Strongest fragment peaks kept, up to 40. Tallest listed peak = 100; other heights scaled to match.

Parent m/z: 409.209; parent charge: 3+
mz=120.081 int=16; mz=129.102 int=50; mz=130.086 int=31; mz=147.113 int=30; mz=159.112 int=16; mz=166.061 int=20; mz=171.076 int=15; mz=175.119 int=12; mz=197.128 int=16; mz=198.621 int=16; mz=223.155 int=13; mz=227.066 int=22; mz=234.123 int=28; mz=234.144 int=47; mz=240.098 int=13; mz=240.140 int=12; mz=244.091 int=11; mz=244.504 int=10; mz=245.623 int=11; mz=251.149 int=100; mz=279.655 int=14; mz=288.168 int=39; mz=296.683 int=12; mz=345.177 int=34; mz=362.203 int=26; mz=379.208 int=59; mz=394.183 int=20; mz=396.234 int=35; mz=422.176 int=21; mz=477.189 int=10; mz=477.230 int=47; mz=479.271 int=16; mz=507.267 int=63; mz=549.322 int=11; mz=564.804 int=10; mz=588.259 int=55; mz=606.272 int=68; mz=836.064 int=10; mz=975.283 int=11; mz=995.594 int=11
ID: LHQQLEDQSK (99%)
Bonds covered: 8 of 9 | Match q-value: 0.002 | Residues the ladder does not order: L1-H2
Ion assignments:
mz=120.081 int=16 (?); mz=129.102 int=50 (y1-H2O); mz=130.086 int=31 (y1-NH3); mz=147.113 int=30 (y1); mz=159.112 int=16 (?); mz=166.061 int=20 (?); mz=171.076 int=15 (?); mz=175.119 int=12 (?); mz=197.128 int=16 (?); mz=198.621 int=16 (?); mz=223.155 int=13 (a2); mz=227.066 int=22 (?); mz=234.123 int=28 (?); mz=234.144 int=47 (y2); mz=240.098 int=13 (?); mz=240.140 int=12 (?); mz=244.091 int=11 (int DQ); mz=244.504 int=10 (?); mz=245.623 int=11 (b4-NH3++); mz=251.149 int=100 (b2); mz=279.655 int=14 (?); mz=288.168 int=39 (?); mz=296.683 int=12 (?); mz=345.177 int=34 (y3-NH3); mz=362.203 int=26 (y3); mz=379.208 int=59 (b3); mz=394.183 int=20 (int HQQ); mz=396.234 int=35 (?); mz=422.176 int=21 (?); mz=477.189 int=10 (?); mz=477.230 int=47 (y4); mz=479.271 int=16 (a4); mz=507.267 int=63 (b4); mz=549.322 int=11 (?); mz=564.804 int=10 (?); mz=588.259 int=55 (y5-H2O); mz=606.272 int=68 (y5); mz=836.064 int=10 (?); mz=975.283 int=11 (?); mz=995.594 int=11 (?)

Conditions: The sample analysed here came from Marchantia polymorpha. Protease: trypsin. Note that the data were acquired on Orbitrap Exploris 480 with HCD fragmentation.